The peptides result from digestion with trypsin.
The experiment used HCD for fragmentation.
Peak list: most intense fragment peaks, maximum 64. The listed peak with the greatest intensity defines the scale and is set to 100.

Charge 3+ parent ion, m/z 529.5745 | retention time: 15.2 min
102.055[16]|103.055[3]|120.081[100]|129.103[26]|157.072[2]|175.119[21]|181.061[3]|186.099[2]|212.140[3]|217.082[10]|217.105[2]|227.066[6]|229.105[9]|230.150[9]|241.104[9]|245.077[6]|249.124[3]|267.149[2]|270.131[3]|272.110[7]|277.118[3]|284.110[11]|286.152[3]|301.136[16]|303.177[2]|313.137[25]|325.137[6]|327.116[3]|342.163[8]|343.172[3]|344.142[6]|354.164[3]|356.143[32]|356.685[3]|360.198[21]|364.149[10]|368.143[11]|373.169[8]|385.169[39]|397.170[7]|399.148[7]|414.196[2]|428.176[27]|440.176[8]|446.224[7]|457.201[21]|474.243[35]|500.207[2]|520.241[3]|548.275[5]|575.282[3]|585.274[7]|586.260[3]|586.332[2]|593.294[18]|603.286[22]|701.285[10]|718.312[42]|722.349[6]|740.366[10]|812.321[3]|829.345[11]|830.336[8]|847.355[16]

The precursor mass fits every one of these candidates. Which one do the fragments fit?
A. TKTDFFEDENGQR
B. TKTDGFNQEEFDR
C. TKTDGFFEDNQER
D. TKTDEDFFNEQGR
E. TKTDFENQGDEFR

A (TKTDFFEDENGQR). b and y ion matches: 11 for A, 3 for B, 3 for C, 5 for D and 5 for E.

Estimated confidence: very strong, 99%
Peak identities:
102.055: imm. E
120.081: imm. F
175.119: y1
212.140: b2-18
217.082: internal TD
227.066: internal ED-18
230.150: b2
245.077: internal ED
249.124: internal FE-28
277.118: internal FE
286.152: y2-17
303.177: y2
343.172: y3-17
360.198: y3
364.149: internal TDF
446.224: b4
474.243: y4
575.282: b5-18
585.274: y5-18
586.260: y5-17
593.294: b5
603.286: y5
701.285: y6-17
718.312: y6
722.349: b6-18
740.366: b6
829.345: y7-18
830.336: y7-17
847.355: y7